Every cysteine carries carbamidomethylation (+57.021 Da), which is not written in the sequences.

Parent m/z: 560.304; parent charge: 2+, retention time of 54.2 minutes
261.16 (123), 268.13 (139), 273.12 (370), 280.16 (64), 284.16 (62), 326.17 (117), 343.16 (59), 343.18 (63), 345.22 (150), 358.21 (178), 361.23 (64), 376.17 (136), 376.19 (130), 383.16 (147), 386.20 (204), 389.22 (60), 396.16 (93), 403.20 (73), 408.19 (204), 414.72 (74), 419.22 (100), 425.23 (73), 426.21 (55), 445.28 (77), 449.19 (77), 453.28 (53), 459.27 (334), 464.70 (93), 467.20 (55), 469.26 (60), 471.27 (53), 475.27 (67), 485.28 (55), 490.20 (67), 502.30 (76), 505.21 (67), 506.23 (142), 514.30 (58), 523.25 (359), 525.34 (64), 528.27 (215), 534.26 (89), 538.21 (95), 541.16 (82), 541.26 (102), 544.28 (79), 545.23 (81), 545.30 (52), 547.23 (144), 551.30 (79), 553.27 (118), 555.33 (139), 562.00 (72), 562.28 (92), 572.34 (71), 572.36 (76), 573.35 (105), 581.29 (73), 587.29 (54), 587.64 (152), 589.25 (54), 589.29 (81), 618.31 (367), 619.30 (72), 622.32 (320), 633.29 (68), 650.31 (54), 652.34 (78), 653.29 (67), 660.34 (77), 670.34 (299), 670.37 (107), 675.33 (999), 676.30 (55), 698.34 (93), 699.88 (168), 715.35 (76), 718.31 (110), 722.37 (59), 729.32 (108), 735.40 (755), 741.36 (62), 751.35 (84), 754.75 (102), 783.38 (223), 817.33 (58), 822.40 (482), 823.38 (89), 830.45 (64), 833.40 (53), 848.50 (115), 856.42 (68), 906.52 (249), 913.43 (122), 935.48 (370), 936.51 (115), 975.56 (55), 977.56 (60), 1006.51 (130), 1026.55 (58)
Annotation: 618.31 y6, 675.33 y7, 822.40 y8, 935.48 y9, 1006.51 y10, 445.28 b4, 502.30 b5, 403.20 y8-NH3++, 551.30 prec-H2O++
Call: IALFGPESTGK - 99%
Modified residues: none
Elemental formula: C51H82N12O16
Theoretical neutral mass: 1118.5972 Da
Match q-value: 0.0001
Observed mass: 1118.593 Da
Apparently also in the isolation window: SGAGIIVFNDK (2+, m/z 560.80): 273.12 b4, 386.20 b5, 523.25 y4, 622.32 y5, 735.40 y6

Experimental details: The sample is from Flavobacterium johnsoniae. Sample conditions: medium: CYE medium. Proteolysis: trypsin. The instrument in this experiment was timsTOF Pro.